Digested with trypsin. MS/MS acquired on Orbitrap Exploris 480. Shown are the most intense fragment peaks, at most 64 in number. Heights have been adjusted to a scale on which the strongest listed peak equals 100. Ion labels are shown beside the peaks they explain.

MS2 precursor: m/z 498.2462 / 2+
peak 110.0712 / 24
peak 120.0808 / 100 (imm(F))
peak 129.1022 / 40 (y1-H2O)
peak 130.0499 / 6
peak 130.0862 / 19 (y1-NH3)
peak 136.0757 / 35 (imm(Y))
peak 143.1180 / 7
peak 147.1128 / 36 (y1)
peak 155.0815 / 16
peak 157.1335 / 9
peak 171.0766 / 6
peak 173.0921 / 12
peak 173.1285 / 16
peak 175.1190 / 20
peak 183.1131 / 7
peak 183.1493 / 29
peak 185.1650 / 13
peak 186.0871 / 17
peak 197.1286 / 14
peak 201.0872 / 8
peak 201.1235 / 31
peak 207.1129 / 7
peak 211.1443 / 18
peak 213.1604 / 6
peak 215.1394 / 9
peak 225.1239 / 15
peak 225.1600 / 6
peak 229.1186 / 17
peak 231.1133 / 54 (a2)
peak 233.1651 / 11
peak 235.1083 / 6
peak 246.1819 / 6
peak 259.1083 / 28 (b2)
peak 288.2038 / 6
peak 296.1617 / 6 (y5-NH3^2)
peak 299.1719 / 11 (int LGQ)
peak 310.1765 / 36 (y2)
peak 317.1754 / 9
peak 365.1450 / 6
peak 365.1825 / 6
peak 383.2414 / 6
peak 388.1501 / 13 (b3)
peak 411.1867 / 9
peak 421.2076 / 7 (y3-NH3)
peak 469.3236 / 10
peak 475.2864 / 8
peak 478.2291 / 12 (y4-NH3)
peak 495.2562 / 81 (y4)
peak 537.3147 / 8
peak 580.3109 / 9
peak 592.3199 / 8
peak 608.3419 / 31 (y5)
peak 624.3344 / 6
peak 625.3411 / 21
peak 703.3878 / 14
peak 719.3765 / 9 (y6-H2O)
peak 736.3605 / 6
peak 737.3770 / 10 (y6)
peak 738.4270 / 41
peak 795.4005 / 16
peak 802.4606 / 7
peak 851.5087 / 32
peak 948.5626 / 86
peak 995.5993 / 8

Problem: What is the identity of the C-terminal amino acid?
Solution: K, lysine.

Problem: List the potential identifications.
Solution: [Gln->pyro-Glu]-QFELGQYK 98%